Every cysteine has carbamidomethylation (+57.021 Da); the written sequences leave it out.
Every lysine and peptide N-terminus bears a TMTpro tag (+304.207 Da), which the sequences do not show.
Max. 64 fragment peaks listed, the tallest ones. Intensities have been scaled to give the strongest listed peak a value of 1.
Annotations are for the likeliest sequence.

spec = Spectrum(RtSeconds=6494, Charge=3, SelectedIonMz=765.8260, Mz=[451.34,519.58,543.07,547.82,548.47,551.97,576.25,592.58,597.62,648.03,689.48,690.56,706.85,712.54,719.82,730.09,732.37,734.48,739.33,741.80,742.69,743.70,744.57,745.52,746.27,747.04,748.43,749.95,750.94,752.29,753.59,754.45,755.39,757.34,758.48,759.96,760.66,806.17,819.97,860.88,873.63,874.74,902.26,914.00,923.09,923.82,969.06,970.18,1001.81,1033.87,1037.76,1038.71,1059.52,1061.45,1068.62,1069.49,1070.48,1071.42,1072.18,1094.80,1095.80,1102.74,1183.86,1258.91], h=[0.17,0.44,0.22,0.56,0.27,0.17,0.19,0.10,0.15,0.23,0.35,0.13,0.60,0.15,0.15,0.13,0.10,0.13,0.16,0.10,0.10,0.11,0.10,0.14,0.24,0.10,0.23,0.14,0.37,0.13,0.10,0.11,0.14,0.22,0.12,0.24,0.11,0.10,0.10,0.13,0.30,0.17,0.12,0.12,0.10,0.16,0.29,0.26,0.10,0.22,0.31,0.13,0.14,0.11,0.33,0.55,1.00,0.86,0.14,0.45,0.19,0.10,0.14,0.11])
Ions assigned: 451.34: y1, 1037.76: y4, 519.58: y4++, 1094.80: y5, 547.82: y5++, 597.62: y6++, 648.03: y7++, 860.88: y11++, 689.48: b4, 873.63: b6, 1102.74: b8, 551.97: b8++, 1258.91: b10, 706.85: b12++, 923.09: b13++, 543.07: b8-H2O++, 592.58: b9-H2O++, 690.56: b4 isotope, 874.74: b6 isotope, 1038.71: y4 isotope, 1095.80: y5 isotope
Top candidate: GTLIAIQTVGPGKK
How sure: almost certain
Alternative assignments: -
Molecular formula: C86[13C]21H186N20[15N]6O27; Calculated mass: 2294.4507 Da; Intensity explained: 37%; Neutral mass: 2294.456 Da

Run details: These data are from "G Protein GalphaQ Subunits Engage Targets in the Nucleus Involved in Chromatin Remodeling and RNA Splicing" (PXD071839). Species: Homo sapiens. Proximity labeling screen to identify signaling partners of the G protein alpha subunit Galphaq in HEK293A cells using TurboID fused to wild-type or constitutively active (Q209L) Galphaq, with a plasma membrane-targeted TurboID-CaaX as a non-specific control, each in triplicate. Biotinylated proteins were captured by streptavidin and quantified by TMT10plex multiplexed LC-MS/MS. Sample details: strain: HEK293A; material: cells; extract: streptavidin pulldown of biotinylated proteins; multiplexed conditions: Galphaq(Q209L)-TurboID, Galphaq(wild type)-TurboID, TurboID-CaaX control. Digest: trypsin. Instrument: Orbitrap Fusion (fragmentation by CID). Expect fragment mass errors of up to 0.5 m/z.